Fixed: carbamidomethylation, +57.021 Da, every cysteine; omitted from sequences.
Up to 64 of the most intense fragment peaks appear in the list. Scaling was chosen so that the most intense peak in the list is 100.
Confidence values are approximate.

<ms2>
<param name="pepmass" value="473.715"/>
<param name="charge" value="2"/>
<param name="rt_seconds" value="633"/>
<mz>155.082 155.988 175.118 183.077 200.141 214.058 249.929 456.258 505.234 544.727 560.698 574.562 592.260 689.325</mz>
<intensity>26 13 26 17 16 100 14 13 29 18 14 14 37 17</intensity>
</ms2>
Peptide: EAGPSGSGER, probability 0.90
Explained intensity: 36% | Bond coverage: 4 of 9 | Protein: Transcription termination factor Rho (rho, P9WHF3) | Organism: Mycobacterium tuberculosis | Precursor neutral mass: 945.415 Da
Fragment annotation: 175.118: y1, 183.077: b2-H2O, 505.234: y5, 592.260: y6, 689.325: y7

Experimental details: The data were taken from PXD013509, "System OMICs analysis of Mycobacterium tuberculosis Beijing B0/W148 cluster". organism=Mycobacterium tuberculosis. Experimental condition: material: cells; medium: Middlebrook 7H9 with OADC; extract: whole-cell lysate, in-gel trypsin digest. Enzymatic digestion was performed using trypsin. Which instrument? Q Exactive.